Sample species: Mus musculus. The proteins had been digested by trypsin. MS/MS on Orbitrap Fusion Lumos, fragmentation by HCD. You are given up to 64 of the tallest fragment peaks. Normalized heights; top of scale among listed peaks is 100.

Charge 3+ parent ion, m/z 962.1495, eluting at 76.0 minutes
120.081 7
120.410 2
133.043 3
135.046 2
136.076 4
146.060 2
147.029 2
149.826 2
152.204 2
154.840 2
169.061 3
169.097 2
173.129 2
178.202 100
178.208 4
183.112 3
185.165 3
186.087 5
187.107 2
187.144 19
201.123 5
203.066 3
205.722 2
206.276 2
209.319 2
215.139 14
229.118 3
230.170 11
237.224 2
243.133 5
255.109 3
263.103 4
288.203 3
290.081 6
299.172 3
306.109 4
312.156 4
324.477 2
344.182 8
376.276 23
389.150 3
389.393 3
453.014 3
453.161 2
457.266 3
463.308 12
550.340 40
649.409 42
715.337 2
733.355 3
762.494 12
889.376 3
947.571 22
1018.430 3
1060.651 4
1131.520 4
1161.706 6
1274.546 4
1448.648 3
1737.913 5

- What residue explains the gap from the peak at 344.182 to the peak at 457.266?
  A gap of 113.084 fits leucine or isoleucine (L/I), residue mass 113.084.

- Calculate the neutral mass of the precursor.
  2883.427 Da, where the mass equals 3 times (m/z − 1.00728).

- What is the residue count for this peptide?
  24 residues.

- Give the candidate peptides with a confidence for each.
  TIELSDDDFLGEC[Carbamidomethyl]EVTLGQIVSSK[TMT6plex]
Probability correct: 0.99
Also possible: none

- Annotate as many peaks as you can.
  649.409 = y4 | 550.340 = y3 | 376.276 = y1 | 947.571 = y7 | 187.144 = a2 | 215.139 = b2 | 762.494 = y5 | 463.308 = y2 | 230.170 = tag ion | 344.182 = b3 | 120.081 = imm(F) | 290.081 = internal-EC[Carbamidomethyl] | 1161.706 = y9 | 243.133 = internal-IE | 201.123 = internal-LS | 186.087 = internal-GQ | 1060.651 = y8 | 1131.520 = b10-H2O | 263.103 = internal-DF | 389.150 = internal-C[Carbamidomethyl]EV | 1018.430 = b9-H2O | 299.172 = internal-LGQ | 229.118 = internal-EV | 457.266 = b4 | 133.043 = imm(C(cam)) | 889.376 = b8 | 183.112 = internal-LS-H2O | 203.066 = internal-SD | 187.107 = internal-VS | 173.129 = internal-LS-CO | 169.097 = internal-VS-H2O